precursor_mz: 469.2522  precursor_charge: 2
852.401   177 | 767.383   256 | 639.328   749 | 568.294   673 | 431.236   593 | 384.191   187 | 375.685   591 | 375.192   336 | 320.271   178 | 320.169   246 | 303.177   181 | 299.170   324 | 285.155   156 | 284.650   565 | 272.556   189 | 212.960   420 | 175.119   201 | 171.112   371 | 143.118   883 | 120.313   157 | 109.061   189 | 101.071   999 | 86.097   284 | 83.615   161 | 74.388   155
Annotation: 86.10 immonium L/I; 101.07 immonium Q; 143.12 a2; 171.11 b2; 175.12 y1; 284.65 y5^2; 299.17 b3; 303.18 y3; 320.17 y6^2; 375.69 y7-NH3^2; 431.24 y4; 568.29 y5; 639.33 y6; 767.38 y7
Peptide: GLQAHQAGR
Confidence: 99%
Other candidates: n/a
Mods: none
Chemical formula: C38H64N16O12
Mass error: +0.9 ppm
Bond coverage: 6 of 8
From protein: Mitochondrial inner membrane protein Mpv17 (MPV17, Q2KIN6)
Position in protein: 42-50
Species: Bos taurus
Neutral mass: 936.490 Da
Order not shown by the fragments: G1-L2, A7-G8

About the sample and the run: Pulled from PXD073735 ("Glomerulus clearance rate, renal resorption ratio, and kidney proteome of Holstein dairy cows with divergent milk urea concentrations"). Organism: Bos taurus. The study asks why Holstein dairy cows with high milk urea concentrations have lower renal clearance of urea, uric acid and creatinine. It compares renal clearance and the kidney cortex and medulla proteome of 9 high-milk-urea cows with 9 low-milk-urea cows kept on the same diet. Experimental condition: strain: German Holstein; material: kidney cortex and medulla; medium: total mixed ration, 15% crude protein. Enzyme: trypsin. The mass spectrometer used for acquisition was Q Exactive HF.